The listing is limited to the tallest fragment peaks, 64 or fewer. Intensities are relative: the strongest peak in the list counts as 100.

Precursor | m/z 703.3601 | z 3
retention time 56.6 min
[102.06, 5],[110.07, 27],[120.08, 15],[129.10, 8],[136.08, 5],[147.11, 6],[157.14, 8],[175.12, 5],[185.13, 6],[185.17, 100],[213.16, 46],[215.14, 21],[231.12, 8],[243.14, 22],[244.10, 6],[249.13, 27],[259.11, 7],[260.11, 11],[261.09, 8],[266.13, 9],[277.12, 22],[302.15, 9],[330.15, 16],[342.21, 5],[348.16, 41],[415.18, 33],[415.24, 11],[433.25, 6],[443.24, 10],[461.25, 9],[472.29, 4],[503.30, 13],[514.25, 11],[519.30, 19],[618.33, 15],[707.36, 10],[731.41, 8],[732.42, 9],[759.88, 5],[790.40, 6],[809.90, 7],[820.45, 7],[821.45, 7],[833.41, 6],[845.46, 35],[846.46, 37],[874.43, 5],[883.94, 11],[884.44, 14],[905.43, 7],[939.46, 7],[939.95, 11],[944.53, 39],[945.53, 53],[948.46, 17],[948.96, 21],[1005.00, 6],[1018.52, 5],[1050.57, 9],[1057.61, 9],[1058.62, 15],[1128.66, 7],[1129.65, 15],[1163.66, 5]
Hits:
1) VLETFDQEKIDYIVHQM [0.99]
Modified residues: none; Error: +13.7 ppm; Intensity explained: 40%; Bonds covered: 10 of 16; Neutral mass: 2107.058 Da; Residues whose order the peaks leave open: T4-F5, D6-Q7, E8-K9, Y12-I13, H15-M17
Ions assigned:
m/z 185.17: a2+
m/z 213.16: b2+
m/z 415.18: y3+
m/z 110.07: imm(H)
m/z 948.96: y15++ isotope
m/z 948.46: y15++
m/z 120.08: imm(F)
m/z 884.44: y14++ isotope
m/z 260.11: y2-H2O+
m/z 883.94: y14++
m/z 939.95: y15-NH3++
m/z 514.25: y4+
m/z 261.09: y2-NH3+
m/z 939.46: y15-H2O++
m/z 905.43: y7+
m/z 1005.00: y16++
m/z 833.41: b7+
m/z 790.40: y6+
m/z 1018.52: y8+
m/z 136.08: imm(Y)
m/z 102.06: imm(E)
m/z 759.88: y12++
m/z 342.21: b3+

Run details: The digest was prepared with trypsin. Fragmentation was carried out by HCD, with Q Exactive HF-X as the instrument.